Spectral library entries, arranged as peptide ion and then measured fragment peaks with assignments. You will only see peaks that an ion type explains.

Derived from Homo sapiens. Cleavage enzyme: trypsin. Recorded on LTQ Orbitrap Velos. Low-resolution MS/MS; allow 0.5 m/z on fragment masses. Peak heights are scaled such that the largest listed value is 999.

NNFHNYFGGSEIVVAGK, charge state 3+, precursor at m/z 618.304
204.00 135 y2+
275.19 281 y3+
374.24 509 y4+
401.82 146 y8++
455.19 524 y5-H2O+
458.90 118 y10++
469.18 523 b7++
473.25 681 y5+
474.23 119 y5+ 13C
497.62 120 b8++
526.33 181 b9++
532.51 132 y11++
569.88 296 b10++
586.36 826 y6+
587.46 261 y6+ 13C
634.20 426 b11++
690.78 368 b12++
715.40 398 y7+
716.40 152 y7+ 13C
740.52 834 b13++
789.83 456 b14++
790.35 447 b6+
802.49 295 y8+
803.44 134 y8+ 13C
812.88 200 y15++
825.30 411 b15++
859.46 231 y9+
916.48 999 y10+
917.43 437 y10+ 13C
937.35 362 b7+
938.22 155 b7+ 13C
994.31 148 b8+
Match probability: 99%